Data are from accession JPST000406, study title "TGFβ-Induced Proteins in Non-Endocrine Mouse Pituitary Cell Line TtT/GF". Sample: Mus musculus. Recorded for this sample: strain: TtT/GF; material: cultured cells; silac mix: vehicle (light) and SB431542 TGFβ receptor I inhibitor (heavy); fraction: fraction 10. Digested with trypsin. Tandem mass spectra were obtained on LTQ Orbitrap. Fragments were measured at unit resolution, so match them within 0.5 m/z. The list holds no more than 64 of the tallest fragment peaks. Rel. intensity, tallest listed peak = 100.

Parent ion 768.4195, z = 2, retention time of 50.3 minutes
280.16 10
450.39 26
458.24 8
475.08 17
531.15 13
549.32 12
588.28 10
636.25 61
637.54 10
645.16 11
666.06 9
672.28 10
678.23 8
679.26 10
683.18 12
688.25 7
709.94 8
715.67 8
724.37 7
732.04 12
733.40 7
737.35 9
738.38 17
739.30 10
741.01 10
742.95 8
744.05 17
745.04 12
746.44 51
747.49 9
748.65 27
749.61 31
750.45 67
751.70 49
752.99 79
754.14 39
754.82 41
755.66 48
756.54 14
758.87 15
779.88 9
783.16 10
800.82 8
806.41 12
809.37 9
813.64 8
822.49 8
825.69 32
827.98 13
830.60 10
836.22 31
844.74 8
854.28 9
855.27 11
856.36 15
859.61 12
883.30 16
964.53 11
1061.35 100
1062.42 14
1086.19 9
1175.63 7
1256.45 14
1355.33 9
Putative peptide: VFNNPQAESVGIVR(+6.02)
Confidence: 99%
Molecular formula: C61[13C]6H108N20O21
Backbone bonds with an ion: 9 of 13
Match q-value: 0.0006
Protein match: Mixed lineage kinase domain-like protein (Mlkl, Q9D2Y4)
Organism: Mus musculus
Observed mass: 1534.824 Da
Assigned peaks: y10+ at 1061.35 | y6+ at 636.25 | y8+ at 836.22 | y4+ at 450.39 | b4+ at 475.08 | b8-NH3+ at 883.30 | y10+ isotope at 1062.42 | b12+ at 1256.45 | y5-H2O+ or y10++ at 531.15 | b6-NH3+ at 683.18 | y5+ at 549.32 | y12++ at 645.16 | y9+ at 964.53 | y11++ at 588.28 | y2+ at 280.16 | a6+ at 672.28 | b10+ at 1086.19 | y13-H2O++ at 709.94 | b4-NH3+ at 458.24 | y11+ at 1175.63